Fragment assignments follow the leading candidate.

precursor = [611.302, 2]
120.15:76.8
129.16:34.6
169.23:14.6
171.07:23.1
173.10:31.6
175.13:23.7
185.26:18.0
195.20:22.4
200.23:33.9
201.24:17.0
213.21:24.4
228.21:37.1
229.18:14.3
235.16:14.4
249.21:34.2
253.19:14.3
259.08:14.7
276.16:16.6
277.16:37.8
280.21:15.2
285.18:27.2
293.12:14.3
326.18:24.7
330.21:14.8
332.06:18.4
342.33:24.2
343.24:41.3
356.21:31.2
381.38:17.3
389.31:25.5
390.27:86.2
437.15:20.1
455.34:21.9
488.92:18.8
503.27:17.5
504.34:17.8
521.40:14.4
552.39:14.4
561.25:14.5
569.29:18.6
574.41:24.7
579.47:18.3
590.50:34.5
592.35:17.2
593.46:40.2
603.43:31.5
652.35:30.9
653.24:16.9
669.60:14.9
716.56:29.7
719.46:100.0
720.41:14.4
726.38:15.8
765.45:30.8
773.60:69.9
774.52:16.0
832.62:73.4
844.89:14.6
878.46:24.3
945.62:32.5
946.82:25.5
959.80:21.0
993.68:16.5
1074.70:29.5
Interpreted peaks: 175.13 y_1, 590.50 y_5, 719.46 y_6, 832.62 y_7, 945.62 y_8, 1074.70 y_9, 277.16 b_2, 390.27 b_3, 503.27 b_4, 259.08 b_2-H2O, 120.15 a_1, 249.21 a_2, 720.41 y_6 M+1
Proposed sequence: M(ox)ELIEGMLNR (0.99)
Modifications: oxidation on M1
Molecular formula: C50H88N14O17S2
Monoisotopic mass: 1220.5893 Da
Explained intensity: 33%
Source protein: Nitroreductase domain-containing protein (DR_1271, Q9RUW0)
Species: Deinococcus radiodurans
Observed mass: 1220.589 Da
Order not fixed by the main ion series: G6-N9

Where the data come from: Source organism: Deinococcus radiodurans R1 = ATCC 13939 = DSM 20539. Recorded for this sample: strain: R1 (ATCC 13939); material: whole-cell lysate; genotype: wild type; treatment: 8-oxoG-modified RNA bait; medium: TGY; time: harvested at OD600 0.8; extract: RNA affinity pull-down eluate. Protein digestion was performed with trypsin. The data were collected using HCD fragmentation. Fragment m/z values are accurate only to about 0.5.